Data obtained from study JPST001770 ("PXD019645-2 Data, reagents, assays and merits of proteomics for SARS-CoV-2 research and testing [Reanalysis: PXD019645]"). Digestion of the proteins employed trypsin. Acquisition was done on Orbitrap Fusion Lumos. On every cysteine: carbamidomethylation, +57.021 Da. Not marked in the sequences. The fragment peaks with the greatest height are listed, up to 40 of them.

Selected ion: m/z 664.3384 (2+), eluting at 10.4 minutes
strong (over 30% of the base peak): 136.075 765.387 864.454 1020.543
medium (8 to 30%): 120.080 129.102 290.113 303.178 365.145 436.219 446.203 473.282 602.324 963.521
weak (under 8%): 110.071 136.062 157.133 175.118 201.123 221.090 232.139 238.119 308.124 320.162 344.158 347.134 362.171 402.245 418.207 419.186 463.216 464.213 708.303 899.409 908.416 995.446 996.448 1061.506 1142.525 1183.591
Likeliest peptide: GSYGVVYEAVAGR
ID confidence: very high, 99%
Mods: none | Molecular formula: C59H90N16O19 | Order not shown by the fragments: G1-Y3
Fragment ions: 175.118 y1; 232.139 y2; 303.178 y3; 402.245 y4; 473.282 y5; 602.324 y6; 765.387 y7; 864.454 y8; 963.521 y9; 1020.543 y10; 308.124 b3; 365.145 b4; 464.213 b5; 290.113 b3-H2O; 347.134 b4-H2O; 446.203 b5-H2O; 908.416 b9-H2O; 436.219 a5; 221.090 int(YG); 320.162 int(YGV); 463.216 int(VYEA); 136.075 imm. Y